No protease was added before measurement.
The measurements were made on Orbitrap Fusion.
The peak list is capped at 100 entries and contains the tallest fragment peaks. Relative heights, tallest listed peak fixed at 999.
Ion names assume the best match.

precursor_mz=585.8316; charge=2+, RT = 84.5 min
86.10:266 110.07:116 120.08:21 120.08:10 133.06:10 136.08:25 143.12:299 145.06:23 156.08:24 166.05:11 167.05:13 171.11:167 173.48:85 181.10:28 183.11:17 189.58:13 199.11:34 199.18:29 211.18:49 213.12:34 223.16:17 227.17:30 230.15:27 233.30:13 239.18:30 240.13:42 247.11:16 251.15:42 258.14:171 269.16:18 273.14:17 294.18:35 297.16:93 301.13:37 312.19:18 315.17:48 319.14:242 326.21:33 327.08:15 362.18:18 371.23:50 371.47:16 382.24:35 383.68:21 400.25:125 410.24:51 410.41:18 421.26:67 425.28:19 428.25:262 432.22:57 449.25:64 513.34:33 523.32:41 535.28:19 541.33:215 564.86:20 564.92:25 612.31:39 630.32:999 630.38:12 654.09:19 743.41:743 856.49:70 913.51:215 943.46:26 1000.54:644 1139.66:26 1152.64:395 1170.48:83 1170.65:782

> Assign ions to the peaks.
- 86.10: Imm-L/I
- 110.07: Imm-H
- 136.08: Imm-Y
- 143.12: a2
- 145.06: int. SG
- 171.11: b2
- 181.10: int. PT-H2O
- 199.11: int. PT
- 199.18: int. II-CO
- 223.16: int. LH-CO
- 227.17: int. II
- 230.15: a3
- 240.13: b3-H2O
- 251.15: int. LH
- 258.14: b3
- 294.18: int. IPT-H2O
- 297.16: b4-H2O
- 301.13: y2-H2O
- 312.19: int. IPT
- 315.17: b4
- 319.14: y2
- 371.23: int. LSGI
- 400.25: a5
- 410.24: b5-H2O
- 425.28: int. IIPT
- 428.25: b5
- 432.22: y3
- 449.25: int. PTLH
- 513.34: a6
- 523.32: b6-H2O
- 541.33: b6
- 612.31: y5-H2O
- 630.32: y5
- 743.41: y6
- 856.49: y7
- 913.51: y8
- 1000.54: y9
- 1170.65: p

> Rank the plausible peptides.
GLSGIIPTLHY [firm]

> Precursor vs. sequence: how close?
The deviation from the calculated m/z of 585.8295 is +3.6 ppm.

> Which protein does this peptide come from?
Adiponectin receptor protein 2 (ADIPOR2, Q86V24), residues 286 to 296.

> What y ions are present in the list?
y2, y3, y5, y6, y7, y8 and y9.

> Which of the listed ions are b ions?
b2, b3, b4, b5 and b6.